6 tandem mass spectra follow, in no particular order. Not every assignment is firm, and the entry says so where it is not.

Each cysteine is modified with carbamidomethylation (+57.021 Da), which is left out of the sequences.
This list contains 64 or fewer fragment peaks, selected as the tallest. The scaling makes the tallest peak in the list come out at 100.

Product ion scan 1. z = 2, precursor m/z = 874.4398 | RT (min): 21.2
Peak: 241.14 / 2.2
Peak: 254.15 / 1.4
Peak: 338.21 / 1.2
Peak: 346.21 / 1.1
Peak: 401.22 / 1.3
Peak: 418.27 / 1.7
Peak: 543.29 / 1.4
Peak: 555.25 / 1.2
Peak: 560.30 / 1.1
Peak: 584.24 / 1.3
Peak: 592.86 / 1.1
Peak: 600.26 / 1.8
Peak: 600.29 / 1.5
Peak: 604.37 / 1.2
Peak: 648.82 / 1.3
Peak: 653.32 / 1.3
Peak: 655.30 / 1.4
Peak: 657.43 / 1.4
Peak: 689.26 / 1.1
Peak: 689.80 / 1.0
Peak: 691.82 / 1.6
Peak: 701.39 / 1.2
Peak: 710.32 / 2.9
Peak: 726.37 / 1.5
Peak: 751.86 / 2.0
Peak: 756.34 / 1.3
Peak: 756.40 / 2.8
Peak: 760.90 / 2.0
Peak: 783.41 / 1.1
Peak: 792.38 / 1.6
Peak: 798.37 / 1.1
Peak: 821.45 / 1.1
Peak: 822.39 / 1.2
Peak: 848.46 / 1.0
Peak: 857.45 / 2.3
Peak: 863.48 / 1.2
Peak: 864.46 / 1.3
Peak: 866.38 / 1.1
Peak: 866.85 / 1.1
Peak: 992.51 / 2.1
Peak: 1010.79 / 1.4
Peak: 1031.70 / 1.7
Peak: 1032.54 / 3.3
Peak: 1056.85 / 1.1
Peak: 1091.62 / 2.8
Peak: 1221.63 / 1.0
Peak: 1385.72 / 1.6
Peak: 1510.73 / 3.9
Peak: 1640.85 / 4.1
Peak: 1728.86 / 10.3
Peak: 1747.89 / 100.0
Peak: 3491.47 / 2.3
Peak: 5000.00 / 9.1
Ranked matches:
#1 GKDVQEVQSETEATVK: 0.60
Ions assigned: 756.40: b7; 992.51: y9; 751.86: b14^2; 418.27: y4; 792.38: b15-H2O^2

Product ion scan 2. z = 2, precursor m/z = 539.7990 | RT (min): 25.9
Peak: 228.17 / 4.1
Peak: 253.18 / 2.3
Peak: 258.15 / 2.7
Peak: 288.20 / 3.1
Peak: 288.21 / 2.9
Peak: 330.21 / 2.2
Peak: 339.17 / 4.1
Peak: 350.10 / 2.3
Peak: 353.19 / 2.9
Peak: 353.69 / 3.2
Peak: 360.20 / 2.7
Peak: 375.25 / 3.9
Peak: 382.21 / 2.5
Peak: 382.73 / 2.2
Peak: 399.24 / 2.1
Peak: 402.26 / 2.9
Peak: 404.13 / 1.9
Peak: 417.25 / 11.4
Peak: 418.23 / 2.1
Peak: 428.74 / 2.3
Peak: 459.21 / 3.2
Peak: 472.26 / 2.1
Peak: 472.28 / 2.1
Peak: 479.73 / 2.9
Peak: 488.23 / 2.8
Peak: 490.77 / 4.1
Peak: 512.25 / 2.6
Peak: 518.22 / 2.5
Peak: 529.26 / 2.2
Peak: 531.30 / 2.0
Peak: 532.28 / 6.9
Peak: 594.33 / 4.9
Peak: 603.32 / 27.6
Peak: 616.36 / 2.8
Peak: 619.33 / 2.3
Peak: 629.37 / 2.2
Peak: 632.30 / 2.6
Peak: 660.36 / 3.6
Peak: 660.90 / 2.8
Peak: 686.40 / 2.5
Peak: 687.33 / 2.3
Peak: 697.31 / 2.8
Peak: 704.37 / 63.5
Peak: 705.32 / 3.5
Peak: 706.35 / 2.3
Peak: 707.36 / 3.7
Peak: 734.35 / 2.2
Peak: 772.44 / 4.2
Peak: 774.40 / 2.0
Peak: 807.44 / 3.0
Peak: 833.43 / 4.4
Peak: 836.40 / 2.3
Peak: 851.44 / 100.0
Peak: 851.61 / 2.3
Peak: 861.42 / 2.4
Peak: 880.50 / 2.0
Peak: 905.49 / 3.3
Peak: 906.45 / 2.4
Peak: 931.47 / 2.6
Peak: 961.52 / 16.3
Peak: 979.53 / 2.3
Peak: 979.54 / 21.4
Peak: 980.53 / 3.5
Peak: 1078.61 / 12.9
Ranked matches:
#1 VKFTADELR: 0.99
Mods: none | Molecular formula: C48H79N13O15 | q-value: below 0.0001 | From protein: Elongation factor 2 (LOS1, Q9ASR1) | Order not fixed by the main ion series: E7-R9
Ions assigned: 851.44: y7; 704.37: y6; 603.32: y5; 961.52: y8-H2O; 1078.61: p; 417.25: y3; 532.28: y4; 833.43: y7-H2O; 228.17: b2; 375.25: b3; 687.33: y6-NH3; 979.53: y8; 399.24: y3-H2O

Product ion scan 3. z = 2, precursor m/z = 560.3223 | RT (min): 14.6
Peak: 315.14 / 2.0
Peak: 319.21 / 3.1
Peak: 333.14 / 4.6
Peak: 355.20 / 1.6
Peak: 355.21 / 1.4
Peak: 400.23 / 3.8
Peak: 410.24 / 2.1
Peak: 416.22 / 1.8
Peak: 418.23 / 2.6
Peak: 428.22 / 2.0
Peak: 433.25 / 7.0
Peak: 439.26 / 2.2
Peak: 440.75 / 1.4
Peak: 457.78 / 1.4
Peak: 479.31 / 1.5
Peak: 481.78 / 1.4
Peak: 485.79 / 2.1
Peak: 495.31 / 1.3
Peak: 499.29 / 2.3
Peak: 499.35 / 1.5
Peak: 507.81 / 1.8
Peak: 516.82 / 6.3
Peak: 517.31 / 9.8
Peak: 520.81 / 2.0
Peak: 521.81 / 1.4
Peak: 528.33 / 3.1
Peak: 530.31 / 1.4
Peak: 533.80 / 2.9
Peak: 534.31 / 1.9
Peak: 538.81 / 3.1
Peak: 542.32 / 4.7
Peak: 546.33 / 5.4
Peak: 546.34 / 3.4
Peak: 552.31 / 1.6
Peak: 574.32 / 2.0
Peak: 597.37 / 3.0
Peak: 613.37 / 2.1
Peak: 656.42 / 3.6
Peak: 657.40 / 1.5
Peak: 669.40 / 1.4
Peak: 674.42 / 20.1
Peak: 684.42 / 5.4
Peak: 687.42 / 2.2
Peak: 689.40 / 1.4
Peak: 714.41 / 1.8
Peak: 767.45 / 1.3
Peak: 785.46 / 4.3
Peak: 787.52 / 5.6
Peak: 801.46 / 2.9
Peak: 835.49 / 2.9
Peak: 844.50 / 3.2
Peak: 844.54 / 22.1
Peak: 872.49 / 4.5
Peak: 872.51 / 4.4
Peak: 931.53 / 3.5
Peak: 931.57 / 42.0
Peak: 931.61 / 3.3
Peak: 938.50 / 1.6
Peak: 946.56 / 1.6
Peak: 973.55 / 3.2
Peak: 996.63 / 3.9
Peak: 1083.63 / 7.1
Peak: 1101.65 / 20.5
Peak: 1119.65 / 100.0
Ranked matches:
#1 STSGIKINATK: 0.99
Mods: none | Molecular formula: C47H86N14O17 | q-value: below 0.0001 | Order not fixed by the main ion series: none
Ions assigned: 1119.65: p; 931.57: y9; 844.54: y8; 674.42: y6; 433.25: y4; 516.82: y10^2; 787.52: y7; 546.33: y5; 333.14: b4; 872.49: b9; 400.23: int. INAT; 656.42: y6-H2O; 973.55: b10; 844.50: a9; 528.33: y5-H2O; 319.21: y3; 801.46: b8; 687.42: b7; 315.14: b4-H2O; 428.22: b5-H2O; 574.32: b6; 507.81: y10-H2O^2; 416.22: y4-NH3; 657.40: y6-NH3; 669.40: b7-H2O; 457.78: y9-NH3^2

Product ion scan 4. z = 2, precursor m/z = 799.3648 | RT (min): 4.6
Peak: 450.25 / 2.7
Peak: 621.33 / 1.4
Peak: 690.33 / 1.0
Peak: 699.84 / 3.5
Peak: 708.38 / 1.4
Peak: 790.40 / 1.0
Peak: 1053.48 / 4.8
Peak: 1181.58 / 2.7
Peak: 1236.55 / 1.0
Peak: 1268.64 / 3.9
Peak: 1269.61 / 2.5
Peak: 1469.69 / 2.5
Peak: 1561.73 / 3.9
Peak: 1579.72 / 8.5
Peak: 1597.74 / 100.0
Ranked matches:
#1 EAESKSEESTASGASK: 0.90
Mods: none | Molecular formula: C62H104N18O31 | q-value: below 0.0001 | Order not fixed by the main ion series: E1-S4, S6-S9, T10-S12, G13-K16
Ions assigned: 1053.48: y11; 1181.58: y12; 621.33: y7; 1236.55: b12; 690.33: y8-H2O

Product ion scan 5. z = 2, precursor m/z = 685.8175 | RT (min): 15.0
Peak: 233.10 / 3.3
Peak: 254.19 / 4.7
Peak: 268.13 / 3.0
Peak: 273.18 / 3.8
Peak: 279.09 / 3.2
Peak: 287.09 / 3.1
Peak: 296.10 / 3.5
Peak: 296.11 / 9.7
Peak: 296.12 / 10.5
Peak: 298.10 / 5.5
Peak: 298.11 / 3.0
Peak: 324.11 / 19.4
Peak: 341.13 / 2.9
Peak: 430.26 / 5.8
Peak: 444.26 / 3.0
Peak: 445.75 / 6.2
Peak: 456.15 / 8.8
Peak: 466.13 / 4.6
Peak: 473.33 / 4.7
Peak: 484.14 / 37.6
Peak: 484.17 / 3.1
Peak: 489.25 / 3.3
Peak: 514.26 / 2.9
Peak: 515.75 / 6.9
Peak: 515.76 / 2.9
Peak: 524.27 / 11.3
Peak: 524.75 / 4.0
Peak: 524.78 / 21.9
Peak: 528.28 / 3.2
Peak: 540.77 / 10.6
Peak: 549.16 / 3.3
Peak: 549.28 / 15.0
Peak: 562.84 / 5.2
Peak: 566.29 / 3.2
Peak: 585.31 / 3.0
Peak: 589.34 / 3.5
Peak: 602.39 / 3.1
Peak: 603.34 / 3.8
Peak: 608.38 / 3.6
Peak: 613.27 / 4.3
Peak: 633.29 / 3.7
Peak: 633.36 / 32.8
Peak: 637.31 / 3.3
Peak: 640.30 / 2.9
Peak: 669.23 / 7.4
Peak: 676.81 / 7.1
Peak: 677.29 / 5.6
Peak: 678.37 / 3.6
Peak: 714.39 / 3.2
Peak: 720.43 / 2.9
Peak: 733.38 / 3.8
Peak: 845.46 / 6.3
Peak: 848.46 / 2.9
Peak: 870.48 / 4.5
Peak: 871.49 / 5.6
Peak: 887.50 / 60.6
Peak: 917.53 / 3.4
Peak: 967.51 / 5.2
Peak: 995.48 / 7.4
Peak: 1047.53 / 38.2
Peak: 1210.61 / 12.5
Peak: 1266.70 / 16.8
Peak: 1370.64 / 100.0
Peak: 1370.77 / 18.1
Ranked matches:
#1 CYCPSTEVAKR: 0.90
Mods: only the fixed ones | Molecular formula: C56H91N17O19S2 | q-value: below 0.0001 | Order not fixed by the main ion series: P4-E7, V8-R11
Ions assigned: 1370.64: p; 887.50: y8; 1047.53: y9; 484.14: b3; 324.11: b2; 1210.61: y10; 524.27: y9^2; 296.11: a2; 456.15: a3; 676.81: p-H2O^2; 515.75: y9-NH3^2; 677.29: p-NH3^2; 473.33: y4; 466.13: b3-H2O; 870.48: y8-NH3; 444.26: y8^2; 514.26: int. PSTEV

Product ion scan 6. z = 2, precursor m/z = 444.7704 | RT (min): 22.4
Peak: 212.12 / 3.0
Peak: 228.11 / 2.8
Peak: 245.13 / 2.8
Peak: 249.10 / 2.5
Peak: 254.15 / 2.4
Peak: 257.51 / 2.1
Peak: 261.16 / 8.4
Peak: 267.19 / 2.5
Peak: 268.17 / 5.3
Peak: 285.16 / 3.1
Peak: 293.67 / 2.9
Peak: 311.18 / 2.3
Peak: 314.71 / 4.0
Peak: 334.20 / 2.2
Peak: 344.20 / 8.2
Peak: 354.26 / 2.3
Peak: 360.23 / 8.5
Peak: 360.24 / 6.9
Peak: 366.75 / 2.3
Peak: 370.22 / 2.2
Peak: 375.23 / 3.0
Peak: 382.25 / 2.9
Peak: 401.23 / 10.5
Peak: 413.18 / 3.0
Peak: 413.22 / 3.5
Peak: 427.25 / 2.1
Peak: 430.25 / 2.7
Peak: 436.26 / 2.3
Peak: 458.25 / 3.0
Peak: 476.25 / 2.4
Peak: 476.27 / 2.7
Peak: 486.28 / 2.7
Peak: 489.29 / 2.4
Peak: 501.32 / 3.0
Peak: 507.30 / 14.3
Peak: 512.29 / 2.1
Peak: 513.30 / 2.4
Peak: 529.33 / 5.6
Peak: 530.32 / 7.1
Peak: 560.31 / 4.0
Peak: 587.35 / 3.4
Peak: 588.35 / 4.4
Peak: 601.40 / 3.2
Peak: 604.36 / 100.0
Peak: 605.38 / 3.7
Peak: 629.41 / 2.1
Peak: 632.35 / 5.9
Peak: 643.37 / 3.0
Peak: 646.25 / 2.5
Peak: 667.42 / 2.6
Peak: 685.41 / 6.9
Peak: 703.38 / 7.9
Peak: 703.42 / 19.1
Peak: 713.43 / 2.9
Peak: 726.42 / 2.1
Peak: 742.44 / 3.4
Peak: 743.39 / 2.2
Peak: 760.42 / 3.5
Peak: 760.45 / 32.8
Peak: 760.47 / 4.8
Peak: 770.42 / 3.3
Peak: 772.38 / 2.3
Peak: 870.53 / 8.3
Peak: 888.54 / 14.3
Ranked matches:
#1 KGVPFVGGK: 0.99
Mods: none | Molecular formula: C42H69N11O10 | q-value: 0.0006 | Order not fixed by the main ion series: V6-G7
Ions assigned: 604.36: y6; 760.45: y8; 703.42: y7; 507.30: y5; 888.54: p; 401.23: int. GVPF; 360.23: y4; 344.20: int. VPF; 685.41: b7; 268.17: b3-NH3; 742.44: b8; 458.25: int. PFVGG; 245.13: int. PF; 267.19: b3-H2O; 436.26: p-NH3^2; 512.29: b5-NH3

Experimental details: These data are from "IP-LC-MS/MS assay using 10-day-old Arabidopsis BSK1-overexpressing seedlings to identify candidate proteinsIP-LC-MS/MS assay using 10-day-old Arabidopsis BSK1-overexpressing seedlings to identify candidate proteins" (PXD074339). Sampled organism(s): Arabidopsis thaliana. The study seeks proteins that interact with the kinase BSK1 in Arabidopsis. The sample: material: seedlings; time: 10 days; extract: anti-GFP immunoprecipitation. Enzyme: trypsin. Instrument and fragmentation method: timsTOF Pro, CID.